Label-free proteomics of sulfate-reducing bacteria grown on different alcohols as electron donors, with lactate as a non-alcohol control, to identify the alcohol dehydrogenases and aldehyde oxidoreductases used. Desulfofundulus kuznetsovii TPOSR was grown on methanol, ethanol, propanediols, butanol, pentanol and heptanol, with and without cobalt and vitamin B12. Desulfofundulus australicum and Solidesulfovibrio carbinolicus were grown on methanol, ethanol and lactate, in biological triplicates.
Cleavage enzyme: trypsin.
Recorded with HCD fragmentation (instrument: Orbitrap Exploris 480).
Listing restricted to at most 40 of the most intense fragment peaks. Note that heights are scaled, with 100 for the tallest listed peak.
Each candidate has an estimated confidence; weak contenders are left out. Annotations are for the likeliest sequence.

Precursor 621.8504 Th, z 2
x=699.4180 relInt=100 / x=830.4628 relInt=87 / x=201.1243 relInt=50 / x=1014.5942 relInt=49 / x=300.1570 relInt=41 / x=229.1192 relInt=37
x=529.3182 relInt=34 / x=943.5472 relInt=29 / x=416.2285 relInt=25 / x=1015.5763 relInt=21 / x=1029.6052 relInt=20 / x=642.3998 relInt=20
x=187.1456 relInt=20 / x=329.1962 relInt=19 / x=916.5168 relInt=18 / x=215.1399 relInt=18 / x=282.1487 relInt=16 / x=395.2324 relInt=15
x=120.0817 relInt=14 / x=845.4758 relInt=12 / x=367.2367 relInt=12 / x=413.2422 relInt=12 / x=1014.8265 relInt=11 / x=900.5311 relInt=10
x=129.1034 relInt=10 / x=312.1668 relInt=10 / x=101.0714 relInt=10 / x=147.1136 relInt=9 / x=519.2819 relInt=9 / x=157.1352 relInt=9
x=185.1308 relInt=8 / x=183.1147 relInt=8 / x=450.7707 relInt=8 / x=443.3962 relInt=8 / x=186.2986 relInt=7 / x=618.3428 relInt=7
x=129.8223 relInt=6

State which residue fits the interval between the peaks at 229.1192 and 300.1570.
The match is alanine (A): gap 71.0378, residue mass 71.0371.

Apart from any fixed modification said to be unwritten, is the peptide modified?
No, none to report.

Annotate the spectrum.
- 157.1352: internal-AL-CO
- 185.1308: internal-AL
- 201.1243: a2
- 229.1192: b2
- 282.1487: b3-H2O
- 300.1570: b3
- 312.1668: y3-NH3
- 329.1962: y3
- 395.2324: b4-H2O
- 413.2422: b4
- 416.2285: y4
- 529.3182: y5
- 642.3998: y6
- 699.4180: y7
- 830.4628: y8
- 943.5472: y9
- 1014.5942: y10

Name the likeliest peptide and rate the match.
EVALMGLLSPGR - 99%
Probably mixed in: TLLANLVEGVSK (2+, m/z 622.37): y1 147.1136, b2 215.1399, y5 519.2819, y8 845.4758, y9 916.5168, y10 1029.6052